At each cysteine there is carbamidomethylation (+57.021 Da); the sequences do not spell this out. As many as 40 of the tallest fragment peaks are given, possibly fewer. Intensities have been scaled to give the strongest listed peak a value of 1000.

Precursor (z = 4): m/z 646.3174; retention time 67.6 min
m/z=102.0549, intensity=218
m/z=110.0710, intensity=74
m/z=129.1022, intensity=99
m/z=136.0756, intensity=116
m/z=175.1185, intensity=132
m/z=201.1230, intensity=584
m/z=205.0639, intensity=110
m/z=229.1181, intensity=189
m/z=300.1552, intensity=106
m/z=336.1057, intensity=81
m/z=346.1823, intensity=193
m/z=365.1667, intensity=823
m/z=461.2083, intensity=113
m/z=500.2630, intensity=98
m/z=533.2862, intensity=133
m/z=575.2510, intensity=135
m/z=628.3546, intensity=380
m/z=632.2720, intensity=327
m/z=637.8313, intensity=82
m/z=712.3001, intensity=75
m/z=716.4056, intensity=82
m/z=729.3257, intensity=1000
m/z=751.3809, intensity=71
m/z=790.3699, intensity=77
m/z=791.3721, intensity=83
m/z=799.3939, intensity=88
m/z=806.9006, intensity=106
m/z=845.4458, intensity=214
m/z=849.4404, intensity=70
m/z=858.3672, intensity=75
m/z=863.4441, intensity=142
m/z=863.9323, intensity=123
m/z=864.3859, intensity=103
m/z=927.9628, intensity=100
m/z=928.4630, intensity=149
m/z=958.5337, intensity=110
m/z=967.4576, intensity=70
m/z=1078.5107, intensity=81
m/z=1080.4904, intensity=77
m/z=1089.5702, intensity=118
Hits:
#1 DIAAHKDNLDGKIYGIEPGNDGNR - 90%
Modifications: none
Matched intensity: 59%
Bonds covered: 9 of 23
Protein match: Glycine/betaine ABC transporter substrate-binding protein (BMW22_02860, A0A1L3Z520)
Taxon: Rhizobium leguminosarum
Residues the ladder does not order: D1-I2, A4-I16, G22-N23
Identified fragments:
175.12,y1
346.18,y3
461.21,y4
575.25,y5
632.27,y6
729.33,y7
365.17,y7^2
858.37,y8
229.12,b2
300.16,b3
712.30,y7-17
201.12,a2
102.05,imm E
110.07,imm H
136.08,imm Y

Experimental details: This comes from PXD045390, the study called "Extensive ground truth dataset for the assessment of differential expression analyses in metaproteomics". Digest: trypsin. These are HCD spectra acquired on Orbitrap Exploris 480.